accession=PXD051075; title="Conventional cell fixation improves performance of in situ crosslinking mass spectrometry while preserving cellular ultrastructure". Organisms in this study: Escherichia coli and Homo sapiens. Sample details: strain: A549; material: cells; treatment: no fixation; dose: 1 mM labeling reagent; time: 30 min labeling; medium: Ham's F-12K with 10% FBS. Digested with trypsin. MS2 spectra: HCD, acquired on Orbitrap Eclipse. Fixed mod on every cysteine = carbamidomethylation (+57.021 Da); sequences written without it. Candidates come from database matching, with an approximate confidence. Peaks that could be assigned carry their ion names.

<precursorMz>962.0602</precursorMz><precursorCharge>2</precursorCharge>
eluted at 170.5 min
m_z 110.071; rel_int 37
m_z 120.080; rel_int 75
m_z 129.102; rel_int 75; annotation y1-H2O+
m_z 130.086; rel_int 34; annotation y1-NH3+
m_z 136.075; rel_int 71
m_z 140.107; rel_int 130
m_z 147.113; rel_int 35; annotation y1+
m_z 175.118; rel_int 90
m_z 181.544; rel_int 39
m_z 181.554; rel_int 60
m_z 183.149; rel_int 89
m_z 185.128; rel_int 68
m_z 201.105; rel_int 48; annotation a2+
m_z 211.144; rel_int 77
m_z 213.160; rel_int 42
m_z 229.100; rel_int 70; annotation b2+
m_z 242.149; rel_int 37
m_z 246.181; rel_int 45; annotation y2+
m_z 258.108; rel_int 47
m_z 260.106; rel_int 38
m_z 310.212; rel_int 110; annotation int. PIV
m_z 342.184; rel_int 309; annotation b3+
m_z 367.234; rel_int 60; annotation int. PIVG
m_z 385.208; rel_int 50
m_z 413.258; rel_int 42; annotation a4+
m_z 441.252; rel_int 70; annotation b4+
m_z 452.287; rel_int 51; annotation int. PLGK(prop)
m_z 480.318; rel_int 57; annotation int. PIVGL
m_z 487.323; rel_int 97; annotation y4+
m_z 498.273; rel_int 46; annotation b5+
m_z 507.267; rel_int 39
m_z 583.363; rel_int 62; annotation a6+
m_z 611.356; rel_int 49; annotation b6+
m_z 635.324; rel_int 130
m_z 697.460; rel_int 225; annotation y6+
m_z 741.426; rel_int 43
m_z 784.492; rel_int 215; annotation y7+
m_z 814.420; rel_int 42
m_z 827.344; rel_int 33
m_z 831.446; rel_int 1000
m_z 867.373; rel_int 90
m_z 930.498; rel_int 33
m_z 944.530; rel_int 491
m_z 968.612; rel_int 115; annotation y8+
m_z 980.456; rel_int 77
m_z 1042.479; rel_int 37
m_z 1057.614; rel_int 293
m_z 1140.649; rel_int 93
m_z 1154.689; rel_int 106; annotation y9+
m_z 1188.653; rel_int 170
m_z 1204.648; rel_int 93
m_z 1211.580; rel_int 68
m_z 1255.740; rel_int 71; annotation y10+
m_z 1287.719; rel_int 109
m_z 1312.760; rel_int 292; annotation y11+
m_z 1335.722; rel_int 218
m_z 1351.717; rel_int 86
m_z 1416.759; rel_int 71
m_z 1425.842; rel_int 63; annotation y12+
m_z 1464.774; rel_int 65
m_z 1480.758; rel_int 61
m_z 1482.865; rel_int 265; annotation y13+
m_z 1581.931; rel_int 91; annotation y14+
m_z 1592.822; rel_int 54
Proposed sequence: MPIVGLGTWK(prop)SPLGK(prop)VK
Match confidence: 90%
PTMs: propionylation on K10 and propionylation on K15 | Molecular formula: C91H151N21O22S | Calculated mass: 1922.1063 Da | Mass error: -0.2 ppm | Matched intensity: 38% | Bonds covered: 13 of 16 | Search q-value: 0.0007 | Source protein: Aldo-keto reductase family 1 member B10 (AKR1B10, O60218) | Neutral mass: 1922.106 Da | Order not fixed by the main ion series: M1-P2, P12-L13, G14-K15